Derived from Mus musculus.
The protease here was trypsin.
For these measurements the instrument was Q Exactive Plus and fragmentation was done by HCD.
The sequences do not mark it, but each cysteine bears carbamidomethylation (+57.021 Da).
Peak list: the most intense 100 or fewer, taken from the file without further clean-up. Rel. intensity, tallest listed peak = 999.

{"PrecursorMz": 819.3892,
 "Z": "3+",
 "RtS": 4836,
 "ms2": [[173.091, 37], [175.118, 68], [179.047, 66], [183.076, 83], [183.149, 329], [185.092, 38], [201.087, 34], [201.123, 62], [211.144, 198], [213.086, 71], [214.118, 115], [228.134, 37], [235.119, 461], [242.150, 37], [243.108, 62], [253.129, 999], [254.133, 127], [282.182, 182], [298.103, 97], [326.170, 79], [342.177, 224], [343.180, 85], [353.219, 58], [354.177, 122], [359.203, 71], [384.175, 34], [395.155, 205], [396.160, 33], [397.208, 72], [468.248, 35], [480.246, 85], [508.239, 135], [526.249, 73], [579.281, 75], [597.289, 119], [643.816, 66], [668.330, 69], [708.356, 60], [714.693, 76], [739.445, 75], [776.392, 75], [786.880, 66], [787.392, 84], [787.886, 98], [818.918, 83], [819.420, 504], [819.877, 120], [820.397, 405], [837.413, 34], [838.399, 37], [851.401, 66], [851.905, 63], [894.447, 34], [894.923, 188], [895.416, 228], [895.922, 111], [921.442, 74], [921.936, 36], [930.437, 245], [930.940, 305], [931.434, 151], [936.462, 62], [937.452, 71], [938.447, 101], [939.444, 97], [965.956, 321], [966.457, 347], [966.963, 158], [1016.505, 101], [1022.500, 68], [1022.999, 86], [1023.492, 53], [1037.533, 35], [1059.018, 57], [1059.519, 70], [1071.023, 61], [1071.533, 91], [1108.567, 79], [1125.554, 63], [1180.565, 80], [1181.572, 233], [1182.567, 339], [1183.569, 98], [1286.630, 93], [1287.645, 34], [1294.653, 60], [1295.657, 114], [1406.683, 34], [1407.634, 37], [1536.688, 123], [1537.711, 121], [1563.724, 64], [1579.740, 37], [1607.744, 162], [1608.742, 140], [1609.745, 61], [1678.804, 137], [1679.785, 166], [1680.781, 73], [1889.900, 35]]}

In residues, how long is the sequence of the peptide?
The peptide is 23 residues long.

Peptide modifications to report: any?
Negative.

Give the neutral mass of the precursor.
A neutral mass of 2455.146 Da follows from (m/z − 1.00728) × 3.

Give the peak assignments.
253.129 → y2
354.177 → y3
776.392 → y7
1286.630 → y11
643.816 → y11^2+
786.880 → y14^2+
851.401 → y15^2+
894.923 → y16^2+
930.437 → y17^2+
965.956 → y18^2+
1022.500 → y19^2+
1071.023 → y20^2+
201.087 → b2
526.249 → b5
597.289 → b6
668.330 → b7
235.119 → y2-H2O
183.076 → b2-H2O
298.103 → b3-H2O
395.155 → b4-H2O
508.239 → b5-H2O
579.281 → b6-H2O
173.091 → a2
282.182 → PLA internal
326.170 → DPL internal
353.219 → PLAA internal
397.208 → ADPL internal
254.133 → y2 iso1
396.160 → b4-H2O iso1
851.905 → y15^2+ iso1
930.940 → y17^2+ iso1
931.434 → y17^2+ iso2
966.457 → y18^2+ iso1
966.963 → y18^2+ iso2
1022.999 → y19^2+ iso1
1023.492 → y19^2+ iso2
1071.533 → y20^2+ iso1

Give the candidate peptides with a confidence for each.
#1 EADPLAASEASQPRPCPPEVTPH, probability 99%

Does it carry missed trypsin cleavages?
No, none.